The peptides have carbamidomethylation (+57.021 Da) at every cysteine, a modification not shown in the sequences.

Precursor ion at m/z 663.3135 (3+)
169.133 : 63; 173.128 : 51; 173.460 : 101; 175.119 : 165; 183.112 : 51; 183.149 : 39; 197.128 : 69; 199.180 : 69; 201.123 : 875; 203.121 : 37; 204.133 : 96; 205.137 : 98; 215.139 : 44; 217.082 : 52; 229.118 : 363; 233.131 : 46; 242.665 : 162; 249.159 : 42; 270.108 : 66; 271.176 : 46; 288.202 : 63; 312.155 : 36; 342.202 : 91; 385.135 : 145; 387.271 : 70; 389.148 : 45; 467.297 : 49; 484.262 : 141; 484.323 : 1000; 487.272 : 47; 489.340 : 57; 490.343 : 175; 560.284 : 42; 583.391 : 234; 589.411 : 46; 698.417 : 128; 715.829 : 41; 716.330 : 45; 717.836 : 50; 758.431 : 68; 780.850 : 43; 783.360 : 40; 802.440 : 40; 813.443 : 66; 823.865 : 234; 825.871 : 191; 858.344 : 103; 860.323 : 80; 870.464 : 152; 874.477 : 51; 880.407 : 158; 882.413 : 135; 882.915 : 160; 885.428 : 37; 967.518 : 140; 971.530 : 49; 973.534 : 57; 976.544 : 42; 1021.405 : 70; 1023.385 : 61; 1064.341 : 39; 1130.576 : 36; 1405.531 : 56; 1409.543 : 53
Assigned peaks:
* 175.119 = y1+
* 288.202 = y2+
* 387.271 = y3+
* 484.323 = y4+
* 242.665 = y4++
* 583.391 = y5+
* 698.417 = y6+
* 813.443 = y7+
* 870.464 = y8+
* 967.518 = y9+
* 484.262 = y9++
* 1130.576 = y10+
* 715.829 = y12++
* 823.865 = y14++
* 880.407 = y15++
* 229.118 = b2+
* 342.202 = b3+
* 858.344 = b7+
* 1021.405 = b8+
* 1405.531 = b12+
* 271.176 = y2-NH3+
* 467.297 = y4-NH3+
* 201.123 = a2+
* 169.133 = internal VP-CO
* 197.128 = internal VP
* 217.082 = internal SE
* 270.108 = internal PGD
* 312.155 = internal DVP
* 385.135 = internal PGDD
* 716.330 = y12++ 13C
Top candidate: DLLSEYDYPGDDVPVIR with a sodium ion in place of a proton (+21.982 Da); the site is not settled
ID confidence: 90%
Close rivals: nothing close
Neutral mass: 1986.919 Da

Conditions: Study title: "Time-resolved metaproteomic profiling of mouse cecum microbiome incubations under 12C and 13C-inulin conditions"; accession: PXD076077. The digestion used trypsin. The peptide ions were fragmented by HCD; the mass spectrometer was Orbitrap Fusion.